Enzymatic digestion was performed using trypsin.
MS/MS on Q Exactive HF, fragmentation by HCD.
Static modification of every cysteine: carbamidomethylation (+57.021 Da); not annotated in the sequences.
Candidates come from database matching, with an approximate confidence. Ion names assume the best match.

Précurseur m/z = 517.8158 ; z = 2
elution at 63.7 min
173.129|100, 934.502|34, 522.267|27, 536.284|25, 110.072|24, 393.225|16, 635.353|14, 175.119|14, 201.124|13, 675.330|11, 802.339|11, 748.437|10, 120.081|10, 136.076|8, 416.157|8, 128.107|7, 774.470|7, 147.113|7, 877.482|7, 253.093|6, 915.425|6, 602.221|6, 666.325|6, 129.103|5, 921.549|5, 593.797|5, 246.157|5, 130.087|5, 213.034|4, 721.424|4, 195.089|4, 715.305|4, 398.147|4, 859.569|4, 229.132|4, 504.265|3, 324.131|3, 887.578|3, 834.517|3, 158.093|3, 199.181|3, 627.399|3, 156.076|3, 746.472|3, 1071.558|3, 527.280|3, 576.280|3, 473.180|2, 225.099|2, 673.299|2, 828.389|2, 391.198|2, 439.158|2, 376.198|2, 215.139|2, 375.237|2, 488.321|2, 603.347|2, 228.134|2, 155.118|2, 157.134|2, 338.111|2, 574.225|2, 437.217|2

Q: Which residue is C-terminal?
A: That is lysine (K).

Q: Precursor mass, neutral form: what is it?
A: 1033.617 Da. Working: subtract the proton mass 1.00728 from the m/z, then multiply by 2.

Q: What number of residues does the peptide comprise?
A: 9 residues.

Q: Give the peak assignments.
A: y1 147.113, y6 721.424, y7 834.517, y8 921.549, b2 201.124, y1-H2O 129.103, y1-NH3 130.087, a2 173.129, internal LNY 391.198, Y immonium 136.076

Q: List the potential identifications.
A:
  LSLNYLIAK (fairly confident, 95%)
Probable second peptide in the scan: SIYDHGELLEFAR (3+), giving y1 175.119, y2 246.157, y3 393.225, y4 522.267, y5 635.353, b6 673.299, y6 748.437, b7 802.339, y7 877.482, b8 915.425, y8 934.502, y9 1071.558